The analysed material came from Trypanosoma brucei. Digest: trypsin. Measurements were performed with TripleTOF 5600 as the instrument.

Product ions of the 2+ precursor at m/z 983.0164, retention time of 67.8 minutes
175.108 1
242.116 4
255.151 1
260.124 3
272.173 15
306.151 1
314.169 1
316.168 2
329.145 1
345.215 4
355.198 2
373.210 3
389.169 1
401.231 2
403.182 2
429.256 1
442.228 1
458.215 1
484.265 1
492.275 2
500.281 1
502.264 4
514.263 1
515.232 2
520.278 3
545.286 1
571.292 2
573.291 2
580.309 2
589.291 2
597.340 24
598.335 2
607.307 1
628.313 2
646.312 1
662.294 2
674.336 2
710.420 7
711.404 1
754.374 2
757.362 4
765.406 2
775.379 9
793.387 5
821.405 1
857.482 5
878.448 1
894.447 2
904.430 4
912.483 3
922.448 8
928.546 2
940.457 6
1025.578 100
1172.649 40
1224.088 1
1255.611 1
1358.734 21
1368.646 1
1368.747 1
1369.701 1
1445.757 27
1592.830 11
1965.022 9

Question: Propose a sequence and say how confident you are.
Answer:
1. TTGLFSWFPAFLPVEPR (very strong, 99%)

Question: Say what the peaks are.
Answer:
175.108 → a2
242.116 → b3-H2O
255.151 → y2-NH3
260.124 → b3
272.173 → y2
316.168 → int(FPA)
345.215 → a4
355.198 → b4-H2O
373.210 → b4
429.256 → int(PAFL)
492.275 → a5
500.281 → y4
502.264 → b5-H2O
520.278 → b5
580.309 → y5-NH3
589.291 → b6-H2O
597.340 → y5
598.335 → y5 iso1
607.307 → b6
710.420 → y6
775.379 → b7-H2O
793.387 → b7
857.482 → y7
922.448 → b8-H2O
940.457 → b8
1025.578 → y9
1172.649 → y10
1255.611 → b11
1358.734 → y11
1445.757 → y12
1592.830 → y13
1965.022 → parent

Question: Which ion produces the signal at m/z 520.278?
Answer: m/z 520.278 is assigned as b5, that is, the first 5 residues (TTGLF), charge 1+.

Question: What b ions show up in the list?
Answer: b3, b4, b5, b6, b7, b8 and b11.